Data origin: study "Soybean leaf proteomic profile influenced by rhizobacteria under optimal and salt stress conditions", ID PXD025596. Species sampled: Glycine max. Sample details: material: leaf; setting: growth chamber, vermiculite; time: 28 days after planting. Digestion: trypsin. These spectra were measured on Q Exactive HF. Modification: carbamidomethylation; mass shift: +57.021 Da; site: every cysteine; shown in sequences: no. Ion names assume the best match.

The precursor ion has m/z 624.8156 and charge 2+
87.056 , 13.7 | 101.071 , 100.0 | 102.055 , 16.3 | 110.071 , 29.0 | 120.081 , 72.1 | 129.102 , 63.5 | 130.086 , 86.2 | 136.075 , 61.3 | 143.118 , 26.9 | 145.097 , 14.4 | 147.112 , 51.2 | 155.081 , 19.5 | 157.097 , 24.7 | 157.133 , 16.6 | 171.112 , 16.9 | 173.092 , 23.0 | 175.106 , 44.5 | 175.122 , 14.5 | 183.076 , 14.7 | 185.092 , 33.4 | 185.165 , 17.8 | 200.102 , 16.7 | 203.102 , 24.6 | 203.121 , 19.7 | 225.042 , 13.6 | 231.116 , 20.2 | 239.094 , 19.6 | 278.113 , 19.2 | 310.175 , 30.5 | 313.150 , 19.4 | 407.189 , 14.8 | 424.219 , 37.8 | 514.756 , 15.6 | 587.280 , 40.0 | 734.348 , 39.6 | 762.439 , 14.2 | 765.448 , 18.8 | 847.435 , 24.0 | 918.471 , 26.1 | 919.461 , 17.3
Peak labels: 147.112 is y1, 310.175 is y2, 424.219 is y3, 587.280 is y4, 734.348 is y5, 847.435 is y6, 918.471 is y7, 203.102 is b2, 129.102 is y1-H2O, 130.086 is y1-NH3, 407.189 is y3-NH3, 185.092 is b2-H2O, 313.150 is b3-H2O, 175.106 is a2, 200.102 is int(QA), 278.113 is int(YN), 87.056 is Imm-N, 101.071 is Imm-Q, 120.081 is Imm-F, 136.075 is Imm-Y
First choice: TTQALFYNYK [very high, 99%]
Elemental formula: C59H85N13O17; Monoisotopic mass: 1247.6186 Da; Precursor mass error: -1.6 ppm; Explained intensity: 69%; Bonds covered: 8 of 9; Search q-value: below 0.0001; Precursor neutral mass: 1247.617 Da